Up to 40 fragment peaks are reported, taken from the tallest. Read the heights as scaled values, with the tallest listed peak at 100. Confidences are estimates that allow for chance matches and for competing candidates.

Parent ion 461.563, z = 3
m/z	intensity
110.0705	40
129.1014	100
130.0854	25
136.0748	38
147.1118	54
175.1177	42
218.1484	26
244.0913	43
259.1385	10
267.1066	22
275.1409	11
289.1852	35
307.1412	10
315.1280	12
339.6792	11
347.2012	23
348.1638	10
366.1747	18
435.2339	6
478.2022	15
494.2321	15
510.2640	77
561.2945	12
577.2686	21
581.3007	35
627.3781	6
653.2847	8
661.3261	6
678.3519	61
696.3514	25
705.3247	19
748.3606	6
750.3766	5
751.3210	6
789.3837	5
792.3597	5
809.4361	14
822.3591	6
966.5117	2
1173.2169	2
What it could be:
- NPHEVQPAYATR, probability 0.99
Modifications: none
Calculated mass: 1381.6739 Da
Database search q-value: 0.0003
Protein: Egl nine homolog 1 (EGLN1, Q9GZT9)
Location: 372-383
Organism: Homo sapiens
Neutral mass: 1381.667 Da
Order not shown by the fragments: N1-E4, A10-T11
Interpreted peaks: 175.12 -> y1; 347.20 -> y3; 510.26 -> y4; 581.30 -> y5; 678.35 -> y6; 339.68 -> y6(2+); 478.20 -> b4; 577.27 -> b5; 705.32 -> b6; 259.14 -> y2-17; 661.33 -> y6-17; 789.38 -> y7-17; 267.11 -> internal HE; 348.16 -> internal HEV-18; 366.17 -> internal HEV; 494.23 -> internal HEVQ; 110.07 -> imm(H); 136.07 -> imm(Y)

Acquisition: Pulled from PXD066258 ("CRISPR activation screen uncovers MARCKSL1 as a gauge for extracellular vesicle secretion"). The biological material was derived from Homo sapiens. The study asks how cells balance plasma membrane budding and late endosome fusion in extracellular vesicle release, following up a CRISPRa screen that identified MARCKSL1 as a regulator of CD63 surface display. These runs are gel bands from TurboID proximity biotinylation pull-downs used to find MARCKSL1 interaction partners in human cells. enzyme=trypsin. Fragmentation technique: HCD.